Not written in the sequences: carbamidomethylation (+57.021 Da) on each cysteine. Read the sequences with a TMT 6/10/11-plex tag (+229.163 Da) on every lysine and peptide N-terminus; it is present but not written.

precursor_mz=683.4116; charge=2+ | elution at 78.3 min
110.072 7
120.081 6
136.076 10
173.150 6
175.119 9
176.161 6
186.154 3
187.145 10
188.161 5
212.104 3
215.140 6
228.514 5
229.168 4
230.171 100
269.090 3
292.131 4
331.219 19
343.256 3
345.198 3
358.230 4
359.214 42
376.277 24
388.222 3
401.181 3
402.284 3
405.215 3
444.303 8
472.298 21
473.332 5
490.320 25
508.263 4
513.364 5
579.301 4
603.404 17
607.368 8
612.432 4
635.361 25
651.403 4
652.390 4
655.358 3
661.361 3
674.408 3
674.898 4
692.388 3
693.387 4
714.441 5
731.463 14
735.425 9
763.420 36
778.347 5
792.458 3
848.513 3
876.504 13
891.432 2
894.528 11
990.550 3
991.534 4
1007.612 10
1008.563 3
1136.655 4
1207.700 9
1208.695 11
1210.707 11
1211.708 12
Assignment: ELYQINK (very strong)
Mods: only the fixed ones | Elemental formula: C57[13C]8H106N12[15N]2O17 | Precursor error: +1.2 ppm | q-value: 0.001 | Taxon: Saccharomyces cerevisiae | Neutral mass: 1364.809 Da
Fragment assignments:
376.277 y1
490.320 y2
603.404 y3
731.463 y4
894.528 y5
1007.612 y6
359.214 b1
472.298 b2
635.361 b3
763.420 b4
876.504 b5
990.550 b6
714.441 y4-NH3
331.219 a1
444.303 a2
607.368 a3
735.425 a4
848.513 a5
674.408 precursor-H2O++
674.898 precursor-NH3++
292.131 int. YQ
405.215 int. LYQ
136.076 imm(Y)
230.171 tag ion

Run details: organism=Saccharomyces cerevisiae. The sample: strain: BY4743 (diploid); material: isolated nuclei. Protein cleavage by trypsin. The peptides were measured on Q Exactive.